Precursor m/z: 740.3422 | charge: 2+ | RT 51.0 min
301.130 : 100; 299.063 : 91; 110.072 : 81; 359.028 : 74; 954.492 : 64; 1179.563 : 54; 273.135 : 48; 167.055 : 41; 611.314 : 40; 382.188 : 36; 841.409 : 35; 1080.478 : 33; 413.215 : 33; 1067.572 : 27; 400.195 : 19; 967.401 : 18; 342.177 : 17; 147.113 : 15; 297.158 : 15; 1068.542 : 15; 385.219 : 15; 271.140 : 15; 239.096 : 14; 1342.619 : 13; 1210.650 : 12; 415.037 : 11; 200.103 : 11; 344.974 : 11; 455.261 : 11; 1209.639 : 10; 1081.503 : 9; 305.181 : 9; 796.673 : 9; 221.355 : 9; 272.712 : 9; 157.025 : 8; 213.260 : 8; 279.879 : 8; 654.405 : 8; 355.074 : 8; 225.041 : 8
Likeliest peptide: HYVIAESDEMSAK
Confidence: confident, 99%
Modified residues: none | Share of listed intensity explained: 40% | Backbone bonds with an ion: 6 of 12 | Measured neutral mass: 1478.670 Da | Order not shown by the fragments: A5-M10, S11-A12
Annotation: H immonium 110.072; y1 147.113; a2 273.135; b2 301.130; y3 305.181; b3-H2O 382.188; b3 400.195; y9 967.401; y10 1080.478; y11 1179.563; y12 1342.619
Probable second peptide in the scan: AAGAAAIITEPEHTK/2 at m/z 740.40, with b3 200.103; b4 271.140; b5 342.177; y3 385.219; b6 413.215; y5 611.314; y7 841.409; y8 954.492; y9 1067.572; y11 1209.639

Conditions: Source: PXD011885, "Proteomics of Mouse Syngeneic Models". Sample source (organism): Mus musculus. Conditions of this sample: strain: EMT6; tumor type: breast cancer; extract: membrane-enriched fraction. The proteins were cleaved with trypsin. These are HCD spectra acquired on Q Exactive.